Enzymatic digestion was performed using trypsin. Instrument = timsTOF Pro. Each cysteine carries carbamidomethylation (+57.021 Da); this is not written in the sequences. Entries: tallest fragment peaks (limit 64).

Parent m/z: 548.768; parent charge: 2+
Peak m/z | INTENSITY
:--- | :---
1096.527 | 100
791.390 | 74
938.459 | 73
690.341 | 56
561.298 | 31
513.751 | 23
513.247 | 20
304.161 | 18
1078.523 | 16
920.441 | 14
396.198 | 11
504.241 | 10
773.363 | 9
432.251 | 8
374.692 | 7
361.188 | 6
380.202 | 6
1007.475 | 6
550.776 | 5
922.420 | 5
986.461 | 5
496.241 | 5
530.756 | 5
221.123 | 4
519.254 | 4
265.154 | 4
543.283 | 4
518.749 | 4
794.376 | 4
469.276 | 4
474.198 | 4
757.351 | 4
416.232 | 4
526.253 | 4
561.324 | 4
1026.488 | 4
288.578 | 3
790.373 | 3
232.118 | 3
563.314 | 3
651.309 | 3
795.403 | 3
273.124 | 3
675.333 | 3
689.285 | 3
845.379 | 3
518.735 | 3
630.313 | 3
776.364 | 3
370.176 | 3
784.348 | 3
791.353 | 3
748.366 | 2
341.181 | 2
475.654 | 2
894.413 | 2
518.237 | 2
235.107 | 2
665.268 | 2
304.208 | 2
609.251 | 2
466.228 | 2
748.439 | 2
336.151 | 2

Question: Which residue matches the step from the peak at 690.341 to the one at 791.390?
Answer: The gap comes to 101.049. The residue that fits is threonine (T), residue mass 101.048.

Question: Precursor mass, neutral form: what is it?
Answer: By the relation M = (m/z − 1.00728) × 2, M is 1095.521 Da.

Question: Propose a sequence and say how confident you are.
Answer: ASFTEEKER (0.99)

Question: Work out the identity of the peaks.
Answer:
304.161 → y2 +ER
432.251 → y3 +K
561.298 → y4 +E
690.341 → y5 +E
791.390 → y6 +T
396.198 → y6^2+
938.459 → y7 +F
513.247 → y8^2+ +S
665.268 → b6
922.420 → b8 +KE
543.283 → y4-H2O
920.441 → y7-H2O
1007.475 → y8-H2O
504.241 → y8-H2O^2+
894.413 → a8
1096.527 → parent
235.107 → SF internal
513.751 → y8^2+ iso1

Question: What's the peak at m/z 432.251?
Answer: m/z 432.251 corresponds to y3, i.e. the last 3 residues (KER), charge 1+.

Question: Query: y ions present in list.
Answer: y2, y3, y4, y5, y6, y7 and y8.

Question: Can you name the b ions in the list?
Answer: b6 and b8.